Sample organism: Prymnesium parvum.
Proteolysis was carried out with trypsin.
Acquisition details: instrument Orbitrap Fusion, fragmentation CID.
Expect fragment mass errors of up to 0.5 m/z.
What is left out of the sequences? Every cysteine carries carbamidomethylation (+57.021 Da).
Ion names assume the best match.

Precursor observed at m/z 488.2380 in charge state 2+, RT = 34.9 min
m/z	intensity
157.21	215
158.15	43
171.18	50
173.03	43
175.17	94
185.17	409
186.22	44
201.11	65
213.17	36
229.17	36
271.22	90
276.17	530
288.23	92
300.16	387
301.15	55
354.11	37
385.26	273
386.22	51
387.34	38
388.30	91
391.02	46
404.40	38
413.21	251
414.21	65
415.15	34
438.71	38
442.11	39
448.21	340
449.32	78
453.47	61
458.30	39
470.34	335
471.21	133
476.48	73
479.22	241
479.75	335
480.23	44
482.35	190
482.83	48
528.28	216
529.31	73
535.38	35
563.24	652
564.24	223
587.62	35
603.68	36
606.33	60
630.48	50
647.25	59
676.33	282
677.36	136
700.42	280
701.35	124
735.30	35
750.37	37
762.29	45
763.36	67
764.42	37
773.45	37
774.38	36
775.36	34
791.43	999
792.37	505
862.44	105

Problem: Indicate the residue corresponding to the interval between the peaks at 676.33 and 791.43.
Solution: With a residue mass of 115.03, aspartate (D) matches the gap of 115.10.

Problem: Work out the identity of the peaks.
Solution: 157.21 a2 or y1-H2O | 175.17 y1 | 185.17 b2 | 276.17 y2 | 300.16 b3 | 385.26 a4 | 413.21 b4 | 414.21 b4 iso1 | 448.21 y4 | 449.32 y4 iso1 | 479.22 precursor-H2O²⁺ | 528.28 b5 | 529.31 b5 iso1 | 563.24 y5 | 564.24 y5 iso1 | 676.33 y6 | 677.36 y6 iso1 | 700.42 b7 | 701.35 b7 iso1 | 791.43 y7 | 792.37 y7 iso1 | 862.44 y8

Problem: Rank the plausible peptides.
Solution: LADLDGDTR, 99%

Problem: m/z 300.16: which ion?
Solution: The ion b3 gives the peak at m/z 300.16; it corresponds to the first 3 residues (LAD), charge 1+.

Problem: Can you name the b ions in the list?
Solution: b2, b3, b4, b5 and b7.